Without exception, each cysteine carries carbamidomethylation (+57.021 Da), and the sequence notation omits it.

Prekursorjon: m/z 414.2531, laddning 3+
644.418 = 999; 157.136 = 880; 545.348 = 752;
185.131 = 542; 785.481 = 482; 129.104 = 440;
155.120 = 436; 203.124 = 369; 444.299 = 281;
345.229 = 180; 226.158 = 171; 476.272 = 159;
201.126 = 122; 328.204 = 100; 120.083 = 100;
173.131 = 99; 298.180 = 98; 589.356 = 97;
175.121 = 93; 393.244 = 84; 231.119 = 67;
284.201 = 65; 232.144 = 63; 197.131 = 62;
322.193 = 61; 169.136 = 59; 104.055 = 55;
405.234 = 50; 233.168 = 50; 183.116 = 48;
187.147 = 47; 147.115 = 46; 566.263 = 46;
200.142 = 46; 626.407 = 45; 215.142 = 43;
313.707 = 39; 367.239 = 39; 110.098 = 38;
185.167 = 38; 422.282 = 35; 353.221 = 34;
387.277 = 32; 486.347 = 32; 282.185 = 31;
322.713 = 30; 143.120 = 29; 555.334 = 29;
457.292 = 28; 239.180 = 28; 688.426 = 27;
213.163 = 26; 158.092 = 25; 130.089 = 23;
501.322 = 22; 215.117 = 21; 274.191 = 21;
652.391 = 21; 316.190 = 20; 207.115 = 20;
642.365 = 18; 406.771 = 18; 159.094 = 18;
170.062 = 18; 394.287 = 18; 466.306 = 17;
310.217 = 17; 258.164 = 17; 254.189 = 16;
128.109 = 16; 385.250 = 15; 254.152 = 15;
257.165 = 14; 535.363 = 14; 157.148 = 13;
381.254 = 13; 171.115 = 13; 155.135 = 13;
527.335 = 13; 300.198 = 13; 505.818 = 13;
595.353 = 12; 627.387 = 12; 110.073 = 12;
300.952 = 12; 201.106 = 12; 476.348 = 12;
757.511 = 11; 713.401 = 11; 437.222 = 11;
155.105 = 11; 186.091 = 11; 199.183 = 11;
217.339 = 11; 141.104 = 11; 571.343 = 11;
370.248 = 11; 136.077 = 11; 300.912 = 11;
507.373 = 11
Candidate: VMPKPVIAMVR
Assignment confidence: 0.99
Modifications: none | Molecular formula: C56H101N15O12S2 | Protein: 1,4-dihydroxy-2-naphthoyl-CoA synthase (menB, A0A1D2LP08) | Residues: 105-115
Annotated peaks: 175.12 (y1); 274.19 (y2); 405.23 (y3); 476.27 (y4); 589.36 (y5); 688.43 (y6); 785.48 (y7); 393.24 (y7^2+); 457.29 (y8^2+); 505.82 (y9^2+); 571.34 (y10^2+); 231.12 (b2); 652.39 (b6); 158.09 (y1-17); 257.17 (y2-17); 203.12 (a2); 104.06 (immonium M)

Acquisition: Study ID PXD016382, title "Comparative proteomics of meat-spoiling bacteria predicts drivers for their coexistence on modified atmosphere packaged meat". Sample details: material: bacterial cells; medium: meat simulation medium; time: exponential growth phase. Enzyme: trypsin. Peptides were fragmented with HCD and the spectra were recorded on Q Exactive HF-X.